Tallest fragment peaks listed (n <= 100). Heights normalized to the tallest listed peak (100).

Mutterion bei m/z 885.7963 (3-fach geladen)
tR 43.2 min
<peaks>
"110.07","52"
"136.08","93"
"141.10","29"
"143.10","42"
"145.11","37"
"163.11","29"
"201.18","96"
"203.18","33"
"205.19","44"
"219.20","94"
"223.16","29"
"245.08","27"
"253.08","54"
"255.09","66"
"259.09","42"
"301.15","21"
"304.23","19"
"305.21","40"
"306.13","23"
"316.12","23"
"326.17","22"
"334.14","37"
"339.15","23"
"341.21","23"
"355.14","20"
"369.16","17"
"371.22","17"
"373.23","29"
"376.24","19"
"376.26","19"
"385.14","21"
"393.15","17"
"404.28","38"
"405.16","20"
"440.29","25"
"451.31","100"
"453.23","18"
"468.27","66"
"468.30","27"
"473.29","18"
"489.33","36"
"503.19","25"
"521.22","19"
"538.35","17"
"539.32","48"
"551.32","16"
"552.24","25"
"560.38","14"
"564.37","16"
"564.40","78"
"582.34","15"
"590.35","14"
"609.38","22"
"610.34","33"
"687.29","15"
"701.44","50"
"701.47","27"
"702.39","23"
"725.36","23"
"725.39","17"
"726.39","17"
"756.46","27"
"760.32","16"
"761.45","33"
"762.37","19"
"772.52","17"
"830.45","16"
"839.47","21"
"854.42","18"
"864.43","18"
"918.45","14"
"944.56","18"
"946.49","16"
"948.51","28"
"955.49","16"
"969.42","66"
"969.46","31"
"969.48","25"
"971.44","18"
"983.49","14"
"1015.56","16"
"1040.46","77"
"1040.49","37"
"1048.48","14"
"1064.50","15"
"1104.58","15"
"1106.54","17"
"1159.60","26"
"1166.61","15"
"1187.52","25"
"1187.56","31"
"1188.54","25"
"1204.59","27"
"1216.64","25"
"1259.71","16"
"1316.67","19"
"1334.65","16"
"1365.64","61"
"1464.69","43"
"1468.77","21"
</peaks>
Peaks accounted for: 110.07 -> imm(H); 136.08 -> imm(Y); 440.29 -> a1+; 451.31 -> y1+; 468.27 -> b1+; 539.32 -> b2+; 564.40 -> y2+; 610.34 -> b3+; 701.47 -> y3+; 725.39 -> b4+; 854.42 -> b5+; 969.46 -> b6+; 1040.49 -> b7+; 1187.56 -> b8+; 1468.77 -> y10+
Ranking:
- [iTRAQ8plex]-YAADEDAFFADYAEAHLK[iTRAQ8plex] (very strong, 99%)
Modifications: an iTRAQ 8-plex tag on the N-terminus and an iTRAQ 8-plex tag on K18
Formula: C108[13C]14H175N27[15N]2O37
Calculated mass: 2654.3114 Da
Precursor error: +20.9 ppm
Explained intensity: 23%
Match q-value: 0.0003
Order taken from the database: F9-A15

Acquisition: Species sampled: Arachis hypogaea. Conditions of this sample: run type: fraction series; material: shell; extract: high-pH reversed-phase peptide fraction; itraq channels: mixed treatment conditions. Cleaved with trypsin. The experiment used TripleTOF 5600 as its mass spectrometer.